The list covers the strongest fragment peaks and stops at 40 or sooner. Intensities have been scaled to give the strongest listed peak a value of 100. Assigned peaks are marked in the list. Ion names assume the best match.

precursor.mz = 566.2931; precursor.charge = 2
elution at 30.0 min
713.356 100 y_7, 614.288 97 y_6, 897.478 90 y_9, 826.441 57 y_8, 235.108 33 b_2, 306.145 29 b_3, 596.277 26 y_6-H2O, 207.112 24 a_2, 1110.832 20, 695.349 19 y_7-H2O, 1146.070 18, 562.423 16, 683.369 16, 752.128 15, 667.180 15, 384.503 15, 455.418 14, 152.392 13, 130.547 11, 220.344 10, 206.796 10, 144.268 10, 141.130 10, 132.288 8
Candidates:
* SFALVGGEHSK | 90%
Elemental formula: C50H78N14O16
Calculated monoisotopic mass: 1130.5720 Da
Error: -0.3 ppm
Explained intensity: 70%
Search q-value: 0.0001
Measured neutral mass: 1130.572 Da
Residues whose order the peaks leave open: S1-F2, G6-K11

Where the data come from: In terms of species, the sample is from Staphylococcus aureus. Insoluble protein fraction digested with trypsin by microwave-assisted digestion (60°C, 30 min), dried, dissolved in 0.1% formic acid; nanoAcquity UPLC coupled to Q Exactive, HCD fragmentation. The sample: extract: insoluble protein fraction, trypsin digest. enzyme=trypsin. The instrument was Q Exactive.